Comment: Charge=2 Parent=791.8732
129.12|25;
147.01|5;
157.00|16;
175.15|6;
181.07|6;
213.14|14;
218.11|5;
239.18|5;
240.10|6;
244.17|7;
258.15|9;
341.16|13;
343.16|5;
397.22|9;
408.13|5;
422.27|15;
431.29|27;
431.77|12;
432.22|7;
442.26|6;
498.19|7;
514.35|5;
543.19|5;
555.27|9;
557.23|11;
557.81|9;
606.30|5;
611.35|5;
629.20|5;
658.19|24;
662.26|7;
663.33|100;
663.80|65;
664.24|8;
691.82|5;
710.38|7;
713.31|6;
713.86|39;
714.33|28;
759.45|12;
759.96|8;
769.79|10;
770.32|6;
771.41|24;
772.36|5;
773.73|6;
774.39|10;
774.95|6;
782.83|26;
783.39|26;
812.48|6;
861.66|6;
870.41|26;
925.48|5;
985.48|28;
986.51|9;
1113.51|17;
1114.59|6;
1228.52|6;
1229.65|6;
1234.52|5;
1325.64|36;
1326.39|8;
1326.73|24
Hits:
#1 GVTPDKDVIC(cam)YC(cam)R (0.99)
Theoretical neutral mass: 1581.7279 Da | Matched intensity: 51% | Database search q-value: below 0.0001 | Measured neutral mass: 1581.732 Da
Ion assignments:
129.12 a2
157.00 b2
175.15 y1
240.10 b3-18
258.15 b3
442.26 a5
498.19 y3
557.23 y8(2+)
658.19 y4
663.33 y10(2+)
713.31 b7
713.86 y11(2+)
771.41 y5
772.36 y5 iso1
782.83 p-18(2+)
812.48 b8
870.41 y6
925.48 b9
985.48 y7
986.51 y7 iso1
1113.51 y8
1114.59 y8 iso1
1228.52 y9
1325.64 y10

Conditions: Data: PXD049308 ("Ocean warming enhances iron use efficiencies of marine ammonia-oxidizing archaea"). Organism of origin: Nitrosopumilus maritimus SCM1. Conditions of this sample: strain: SCM1; material: whole cells; medium: trace metal clean medium with 1 mM ammonia. Protease for the digest: trypsin. The mass spectrometer used for acquisition was Orbitrap Fusion. Expect fragment mass errors of up to 0.5 m/z.